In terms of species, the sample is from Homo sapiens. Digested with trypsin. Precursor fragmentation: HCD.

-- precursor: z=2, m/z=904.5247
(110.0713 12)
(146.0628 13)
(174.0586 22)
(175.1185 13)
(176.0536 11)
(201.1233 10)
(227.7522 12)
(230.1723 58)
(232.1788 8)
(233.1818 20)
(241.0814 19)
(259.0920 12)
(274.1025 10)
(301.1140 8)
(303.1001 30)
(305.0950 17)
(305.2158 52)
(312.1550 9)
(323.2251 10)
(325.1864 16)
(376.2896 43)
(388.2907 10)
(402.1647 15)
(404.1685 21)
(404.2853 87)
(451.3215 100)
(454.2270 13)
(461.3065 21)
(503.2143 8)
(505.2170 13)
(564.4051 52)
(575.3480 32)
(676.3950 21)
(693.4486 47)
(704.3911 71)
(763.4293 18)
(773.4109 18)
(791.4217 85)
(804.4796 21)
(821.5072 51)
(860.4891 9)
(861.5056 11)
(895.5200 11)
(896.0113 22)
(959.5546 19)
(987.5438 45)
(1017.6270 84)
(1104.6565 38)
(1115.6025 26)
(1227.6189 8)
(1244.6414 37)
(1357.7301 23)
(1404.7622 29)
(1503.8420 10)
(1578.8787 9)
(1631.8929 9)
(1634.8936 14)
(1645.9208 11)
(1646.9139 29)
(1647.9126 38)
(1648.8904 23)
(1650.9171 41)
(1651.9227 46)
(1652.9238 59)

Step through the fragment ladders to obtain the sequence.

Precursor m/z = 904.5247, charge = 2+, neutral mass = 1807.035 Da.

Beginning at water plus a proton (19.018), read the y ions from the C-terminus:
y1 451.3215: +432.3037 = K(+304.21)
y2 564.4051: +113.0836 = L/I
y3 693.4486: +129.0435 = E
y4 821.5072: +128.0586 = Q
y6 1017.6270: +196.1198 = a gap, perhaps P + V
y7 1104.6565: +87.0295 = S
y ion 1404.7622: +300.1057 = a gap, perhaps H + Y, or N + W
End of the y ladder to MH+: 403.28 = V with the terminal +304.21

b ladder as read from the N-terminus, with a proton (1.007) as the base:
b1 404.2853: +403.2780 = V with the terminal +304.21
b2 461.3065: +57.0212 = G
b3 575.3480: +114.0415 = N
b4 704.3911: +129.0431 = E
b5 791.4217: +87.0306 = S
b7 987.5438: +196.1221 = a gap, perhaps P + V
b8 1115.6025: +128.0587 = Q
b9 1244.6414: +129.0389 = E
b10 1357.7301: +113.0887 = L/I
MH+ - H2O - last b ion: 432.30 = K(+304.21)

Reading, N- to C-terminus: [TMTpro]-VGNES[196.1221 Da]QELK[TMTpro] (unresolved stretches are given as masses). Any L could be I.

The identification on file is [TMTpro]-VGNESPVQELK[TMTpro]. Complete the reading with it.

196.1221 Da is PV, whose residues add up to 196.121.
The whole peptide comes to 1807.034 Da, against 1807.035 measured.

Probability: 0.99
Annotated peaks: {"451.32": "y1", "564.41": "y2", "693.45": "y3", "821.51": "y4", "1017.63": "y6", "1104.66": "y7", "1404.76": "y10", "404.29": "b1", "461.31": "b2", "575.35": "b3", "704.39": "b4", "791.42": "b5", "987.54": "b7", "1115.60": "b8", "1244.64": "b9", "1357.73": "b10", "804.48": "y4-NH3", "773.41": "b5-H2O", "1227.62": "b9-NH3", "376.29": "a1", "676.40": "a4", "763.43": "a5", "959.55": "a7", "895.52": "prec-H2O^2", "896.01": "prec-NH3^2", "301.11": "internal GNE", "325.19": "internal PVQ", "454.23": "internal PVQE", "305.22": "intact tag"}